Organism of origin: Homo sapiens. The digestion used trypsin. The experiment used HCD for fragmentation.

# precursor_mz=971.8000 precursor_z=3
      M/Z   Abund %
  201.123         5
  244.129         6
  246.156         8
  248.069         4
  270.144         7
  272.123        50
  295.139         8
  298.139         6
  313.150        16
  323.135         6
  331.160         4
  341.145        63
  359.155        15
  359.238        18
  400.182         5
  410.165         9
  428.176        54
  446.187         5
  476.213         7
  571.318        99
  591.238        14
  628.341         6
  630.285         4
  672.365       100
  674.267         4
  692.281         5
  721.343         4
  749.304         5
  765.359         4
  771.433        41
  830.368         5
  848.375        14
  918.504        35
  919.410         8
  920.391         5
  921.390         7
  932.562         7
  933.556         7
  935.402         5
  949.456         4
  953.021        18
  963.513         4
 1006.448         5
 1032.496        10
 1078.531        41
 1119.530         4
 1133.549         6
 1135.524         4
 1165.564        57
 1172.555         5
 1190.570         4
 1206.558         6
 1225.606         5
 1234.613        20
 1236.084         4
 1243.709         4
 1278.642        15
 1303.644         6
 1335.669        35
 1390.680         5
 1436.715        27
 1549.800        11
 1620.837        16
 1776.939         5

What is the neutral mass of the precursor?
2912.378 Da, the result of (m/z minus 1.00728) times 3.

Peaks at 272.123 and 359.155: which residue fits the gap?
They sit 87.032 apart, and that matches serine (S) (residue mass 87.032).

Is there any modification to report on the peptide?
Yes. Present: carbamylation on the N-terminus and carbamidomethylation on C19.

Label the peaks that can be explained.
246.16 y2 +AR; 359.24 y3 +L; 571.32 y5 +PD; 672.37 y6 +T; 771.43 y7 +V; 918.50 y8 +F; 1078.53 y9 +C[+57.0215]; 1165.56 y10 +S; 1278.64 y11 +L; 1335.67 y12 +G; 1436.72 y13 +T; 1549.80 y14 +L; 1620.84 y15 +A; 1776.94 y17 +GV; 1234.61 y23++; 272.12 b2 +[+43.0058]-DL; 359.16 b3 +S; 446.19 b4 +S; 921.39 b8; 1133.55 y21-H2O++; 1225.61 y23-H2O++; 341.15 b3-H2O; 428.18 b4-H2O; 244.13 a2; 331.16 a3; 201.12 int(LS); 248.07 int(SC[+57.0215]); 295.14 int(PSQ-H2O); 313.15 int(PSQ); 400.18 int(SPSQ); 476.21 int(PSQY); 591.24 int(PSQYD)

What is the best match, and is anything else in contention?
1. [+43.0058]-DLSSPSQYDTGVALTGLSC[+57.0215]FVTPDLAR - 99%